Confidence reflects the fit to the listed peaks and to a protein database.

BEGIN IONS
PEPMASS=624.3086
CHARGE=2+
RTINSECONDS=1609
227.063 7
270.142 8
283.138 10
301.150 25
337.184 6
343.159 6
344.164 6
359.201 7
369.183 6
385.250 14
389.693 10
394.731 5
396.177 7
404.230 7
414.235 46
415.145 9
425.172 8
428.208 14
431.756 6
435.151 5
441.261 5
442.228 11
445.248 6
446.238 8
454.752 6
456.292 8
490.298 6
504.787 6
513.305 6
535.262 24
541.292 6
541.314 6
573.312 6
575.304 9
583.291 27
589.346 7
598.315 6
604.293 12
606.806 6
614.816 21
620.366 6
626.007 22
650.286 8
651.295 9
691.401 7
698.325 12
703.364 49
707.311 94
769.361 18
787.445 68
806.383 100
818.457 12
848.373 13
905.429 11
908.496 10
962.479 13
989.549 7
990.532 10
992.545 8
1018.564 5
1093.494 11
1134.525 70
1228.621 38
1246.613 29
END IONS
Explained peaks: 404.230: y3 +QTR, 535.262: y4 +M, 650.286: y5 +D, 707.311: y6 +G, 806.383: y7 +V, 962.479: y9 +GV, 1134.525: y11 +GN[Deamidated], 343.159: b4, 442.228: b5 +V, 541.292: b6 +V, 598.315: b7 +G, 414.235: a5
Top hit: IGN[Deamidated]GVVGDMQTR - near certain
Calculated mass: 1246.5976 Da; Mass error: +4.1 ppm; Intensity explained: 38%; Bonds covered: 8 of 11; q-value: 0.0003

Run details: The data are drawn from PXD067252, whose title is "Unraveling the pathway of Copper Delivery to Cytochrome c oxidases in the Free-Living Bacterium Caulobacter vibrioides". Species sampled: Caulobacter vibrioides NA1000. Experimental condition: strain: NA1000; material: whole cells. The enzyme used for digestion was trypsin. The mass spectrometer was timsTOF Pro.